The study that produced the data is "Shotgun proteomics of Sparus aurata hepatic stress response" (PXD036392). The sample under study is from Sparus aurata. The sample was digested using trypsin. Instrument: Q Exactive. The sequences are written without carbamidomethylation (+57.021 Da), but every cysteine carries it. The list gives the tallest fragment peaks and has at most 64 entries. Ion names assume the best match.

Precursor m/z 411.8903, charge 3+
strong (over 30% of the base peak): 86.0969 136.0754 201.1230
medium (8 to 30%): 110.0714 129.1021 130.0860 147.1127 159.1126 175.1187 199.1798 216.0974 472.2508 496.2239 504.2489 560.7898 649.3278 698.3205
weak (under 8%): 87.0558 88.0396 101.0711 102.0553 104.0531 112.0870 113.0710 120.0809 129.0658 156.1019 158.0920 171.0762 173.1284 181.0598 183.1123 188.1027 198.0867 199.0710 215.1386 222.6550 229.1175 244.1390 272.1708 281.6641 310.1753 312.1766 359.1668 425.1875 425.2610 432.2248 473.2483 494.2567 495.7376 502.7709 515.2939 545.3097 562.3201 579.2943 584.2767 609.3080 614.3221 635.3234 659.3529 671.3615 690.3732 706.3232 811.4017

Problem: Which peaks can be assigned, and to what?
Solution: 86.0969 -> Imm-L/I, 87.0558 -> Imm-N, 88.0396 -> Imm-D, 101.0711 -> Imm-Q, 112.0870 -> Imm-R-NH3, 129.1021 -> y1-H2O, 130.0860 -> y1-NH3, 136.0754 -> Imm-Y, 147.1127 -> y1, 199.1798 -> a2, 310.1753 -> y2, 359.1668 -> int(SRD), 472.2508 -> int(LSRD), 495.7376 -> y8-NH3++, 504.2489 -> y8++, 560.7898 -> y9++, 649.3278 -> y5

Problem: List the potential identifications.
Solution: LLSRDPQNYK
Est. probability: 98%

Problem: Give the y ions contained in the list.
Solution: y1, y2, y5, y8 and y9.

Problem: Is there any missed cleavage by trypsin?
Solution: Missed after R4; count 1.